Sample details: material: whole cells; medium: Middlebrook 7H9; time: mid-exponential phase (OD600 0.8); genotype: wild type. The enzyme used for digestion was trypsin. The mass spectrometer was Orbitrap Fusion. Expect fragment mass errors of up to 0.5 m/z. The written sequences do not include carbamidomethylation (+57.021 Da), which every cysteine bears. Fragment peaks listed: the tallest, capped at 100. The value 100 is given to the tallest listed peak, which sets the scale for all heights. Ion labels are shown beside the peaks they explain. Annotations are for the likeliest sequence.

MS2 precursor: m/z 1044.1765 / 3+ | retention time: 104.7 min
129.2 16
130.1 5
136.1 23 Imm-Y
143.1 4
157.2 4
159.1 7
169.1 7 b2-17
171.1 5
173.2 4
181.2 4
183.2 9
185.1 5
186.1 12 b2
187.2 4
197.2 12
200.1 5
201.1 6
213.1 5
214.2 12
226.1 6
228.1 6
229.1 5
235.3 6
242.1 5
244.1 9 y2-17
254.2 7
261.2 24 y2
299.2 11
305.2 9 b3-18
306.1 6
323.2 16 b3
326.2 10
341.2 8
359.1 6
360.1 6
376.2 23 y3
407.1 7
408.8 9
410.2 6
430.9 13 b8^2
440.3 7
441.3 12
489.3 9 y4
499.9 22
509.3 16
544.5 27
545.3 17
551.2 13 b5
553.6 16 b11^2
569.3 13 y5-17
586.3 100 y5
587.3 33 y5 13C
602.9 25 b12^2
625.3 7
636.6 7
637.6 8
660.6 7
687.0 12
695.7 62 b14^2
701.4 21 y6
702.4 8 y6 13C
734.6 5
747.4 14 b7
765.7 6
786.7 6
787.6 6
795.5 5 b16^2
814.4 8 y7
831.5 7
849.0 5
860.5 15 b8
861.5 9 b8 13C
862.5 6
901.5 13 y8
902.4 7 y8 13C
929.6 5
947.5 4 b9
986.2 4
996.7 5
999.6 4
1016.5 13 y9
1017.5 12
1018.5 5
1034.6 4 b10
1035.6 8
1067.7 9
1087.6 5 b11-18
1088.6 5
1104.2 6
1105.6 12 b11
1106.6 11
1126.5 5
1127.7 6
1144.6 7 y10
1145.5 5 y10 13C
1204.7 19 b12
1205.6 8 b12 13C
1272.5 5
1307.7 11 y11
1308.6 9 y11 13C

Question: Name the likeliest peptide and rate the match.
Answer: NAHPMPVLSSAVNALSAYYQDSLDPLDNK (99%)

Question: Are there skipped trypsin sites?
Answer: None.

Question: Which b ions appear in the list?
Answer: b2, b3, b5, b7, b8, b9, b10, b11, b12, b14 and b16.

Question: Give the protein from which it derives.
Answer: Citrate synthase (gltA, A0R417), residues 134 to 162.